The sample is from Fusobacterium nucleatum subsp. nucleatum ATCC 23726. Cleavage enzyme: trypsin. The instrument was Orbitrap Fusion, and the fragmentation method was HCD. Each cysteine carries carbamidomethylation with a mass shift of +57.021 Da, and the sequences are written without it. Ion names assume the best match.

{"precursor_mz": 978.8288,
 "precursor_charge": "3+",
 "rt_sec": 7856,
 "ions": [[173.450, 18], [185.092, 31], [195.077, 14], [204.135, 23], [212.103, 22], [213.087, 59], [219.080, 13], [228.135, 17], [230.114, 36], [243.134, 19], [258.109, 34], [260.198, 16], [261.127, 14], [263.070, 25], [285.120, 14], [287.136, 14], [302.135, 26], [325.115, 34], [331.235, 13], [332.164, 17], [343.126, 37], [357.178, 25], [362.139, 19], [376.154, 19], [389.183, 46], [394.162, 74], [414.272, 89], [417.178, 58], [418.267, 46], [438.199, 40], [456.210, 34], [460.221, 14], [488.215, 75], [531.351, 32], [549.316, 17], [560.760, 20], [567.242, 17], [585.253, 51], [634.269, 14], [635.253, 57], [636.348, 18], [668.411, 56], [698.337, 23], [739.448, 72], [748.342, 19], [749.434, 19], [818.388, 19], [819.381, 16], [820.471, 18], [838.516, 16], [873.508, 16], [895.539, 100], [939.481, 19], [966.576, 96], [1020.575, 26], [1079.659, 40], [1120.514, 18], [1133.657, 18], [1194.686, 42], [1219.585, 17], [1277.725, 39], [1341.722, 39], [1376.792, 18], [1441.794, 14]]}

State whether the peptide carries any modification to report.
Yes. Modification list: oxidation on M6 and oxidation on M16.

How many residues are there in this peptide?
A total of 28 residues.

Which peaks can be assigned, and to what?
260.198 [y2 +LK], 331.235 [y3 +A], 418.267 [y4 +S], 531.351 [y5 +L], 668.411 [y6 +H], 739.448 [y7 +A], 838.516 [y8 +V], 895.539 [y9 +G], 966.576 [y10 +A], 1079.659 [y11 +L], 1194.686 [y12 +D], 1341.722 [y13 +M(+15.99)], 230.114 [b2 +QT], 287.136 [b3 +G], 1277.725 [y13-64], 1376.792 [y14-64], 212.103 [b2-18], 213.087 [b2-17], 417.178 [b4-17], 488.215 [b5-17], 634.269 [b6-18], 635.253 [b6-17], 748.342 [b7-17], 818.388 [b8-18], 1120.514 [b11-18], 1219.585 [b12-18], 219.080 [AM(+15.99) internal], 228.135 [VQ internal], 258.109 [QE internal], 261.127 [M(+15.99)L internal], 263.070 [M(+15.99)D internal], 332.164 [AM(+15.99)L internal], 357.178 [VQE internal], 362.139 [VM(+15.99)D internal], 376.154 [EVM(+15.99) internal]

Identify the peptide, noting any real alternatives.
1. QTGFAM(+15.99)LATNSVQEVM(+15.99)DLAGVAHLSALK (prob. 0.99)

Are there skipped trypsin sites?
No, none.

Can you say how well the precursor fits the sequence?
With a calculated m/z of 978.8282, the error comes to +0.6 ppm.